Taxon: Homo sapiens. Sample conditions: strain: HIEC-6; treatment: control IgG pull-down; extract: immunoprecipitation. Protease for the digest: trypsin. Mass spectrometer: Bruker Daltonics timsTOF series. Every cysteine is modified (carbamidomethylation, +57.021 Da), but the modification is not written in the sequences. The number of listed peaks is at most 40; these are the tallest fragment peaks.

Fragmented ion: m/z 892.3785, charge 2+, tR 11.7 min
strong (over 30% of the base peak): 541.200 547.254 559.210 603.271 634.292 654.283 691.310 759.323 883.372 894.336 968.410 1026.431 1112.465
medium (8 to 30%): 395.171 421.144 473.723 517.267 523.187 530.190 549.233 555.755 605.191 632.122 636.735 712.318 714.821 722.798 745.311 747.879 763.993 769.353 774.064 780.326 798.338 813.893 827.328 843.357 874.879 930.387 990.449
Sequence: [+42.0106]-GGSGGGGSISGGGYGSGGGSGGR (prob. 40%)
Fragment matches: 547.254 (y7), 634.292 (y8), 691.310 (y9), 968.410 (y12), 1112.465 (y14), 559.210 (b8), 759.323 (b10), 930.387 (b13), 541.200 (b8-H2O), 654.283 (b9-H2O), 798.338 (b11-H2O), 883.372 (precursor-H2O^2)